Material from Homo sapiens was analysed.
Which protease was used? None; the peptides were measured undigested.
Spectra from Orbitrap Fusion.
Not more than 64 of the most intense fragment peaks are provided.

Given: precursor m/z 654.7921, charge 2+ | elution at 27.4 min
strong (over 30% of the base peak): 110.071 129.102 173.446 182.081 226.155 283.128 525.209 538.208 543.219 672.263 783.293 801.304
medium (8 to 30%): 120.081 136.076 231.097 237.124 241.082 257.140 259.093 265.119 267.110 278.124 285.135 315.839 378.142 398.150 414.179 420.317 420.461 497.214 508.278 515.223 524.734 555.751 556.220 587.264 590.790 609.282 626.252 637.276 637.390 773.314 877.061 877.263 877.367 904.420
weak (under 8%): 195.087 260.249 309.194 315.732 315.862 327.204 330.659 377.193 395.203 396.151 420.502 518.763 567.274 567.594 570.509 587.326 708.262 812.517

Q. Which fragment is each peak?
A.
ion	m/z
imm H	110.071
imm F	120.081
imm Y	136.076
y1	182.081
internal-PK	226.155
a2	231.097
b2-H2O	241.082
internal-FH-CO	257.140
b2	259.093
y2-H2O	265.119
internal-HE	267.110
y2	283.128
internal-FH	285.135
internal-PKT-H2O	309.194
internal-PKT	327.204
internal-HEE-H2O	378.142
internal-HEE	396.151
internal-EFH	414.179
y4	508.278
a4	515.223
b4-H2O	525.209
b4	543.219
b5	672.263
a6	773.314
b6-H2O	783.293
b6	801.304

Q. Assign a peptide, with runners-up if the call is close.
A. {"EEFHEEPKTY": "98%"}

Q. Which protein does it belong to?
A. Microphthalmia-associated transcription factor (MITF, O75030), residues 15 to 24.

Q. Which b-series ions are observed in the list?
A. b2, b4, b5 and b6.